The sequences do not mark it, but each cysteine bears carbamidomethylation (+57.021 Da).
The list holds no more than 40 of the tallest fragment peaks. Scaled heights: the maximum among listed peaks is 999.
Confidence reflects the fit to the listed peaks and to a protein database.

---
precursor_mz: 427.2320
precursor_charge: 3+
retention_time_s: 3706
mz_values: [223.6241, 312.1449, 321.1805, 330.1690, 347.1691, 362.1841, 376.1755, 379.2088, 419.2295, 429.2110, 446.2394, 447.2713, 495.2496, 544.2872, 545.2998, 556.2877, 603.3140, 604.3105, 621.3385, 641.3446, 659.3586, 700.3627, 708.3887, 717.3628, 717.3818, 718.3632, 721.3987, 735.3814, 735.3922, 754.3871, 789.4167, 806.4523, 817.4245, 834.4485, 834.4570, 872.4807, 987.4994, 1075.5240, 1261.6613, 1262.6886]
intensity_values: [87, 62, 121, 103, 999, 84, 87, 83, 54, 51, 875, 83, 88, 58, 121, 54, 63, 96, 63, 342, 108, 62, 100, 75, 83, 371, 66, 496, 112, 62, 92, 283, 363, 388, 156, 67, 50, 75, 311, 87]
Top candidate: QLHLENVVGDR, probability 0.99
Elemental formula: C54H90N18O18; Calculated monoisotopic mass: 1278.6680 Da; Precursor error: +4.8 ppm; Matched intensity: 71%; Backbone bonds with an ion: 5 of 10; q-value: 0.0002; Observed mass: 1278.674 Da
Fragment matches: y4++ at 223.6241, y3 at 347.1691, b3-NH3 at 362.1841, b3 at 379.2088, y4-NH3 at 429.2110, y4 at 446.2394, b10-H2O++ at 544.2872, y5 at 545.2998, b5-NH3 at 604.3105, b5 at 621.3385, y6-H2O at 641.3446, y6 at 659.3586, b6-H2O at 717.3628, b6-NH3 at 718.3632, b6 at 735.3814, a7 at 806.4523, b7-NH3 at 817.4245, b7 at 834.4485

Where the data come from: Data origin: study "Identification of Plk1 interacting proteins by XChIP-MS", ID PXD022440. Source organism: Xenopus laevis. Digestion protease: trypsin. Data were collected on TripleTOF 4600.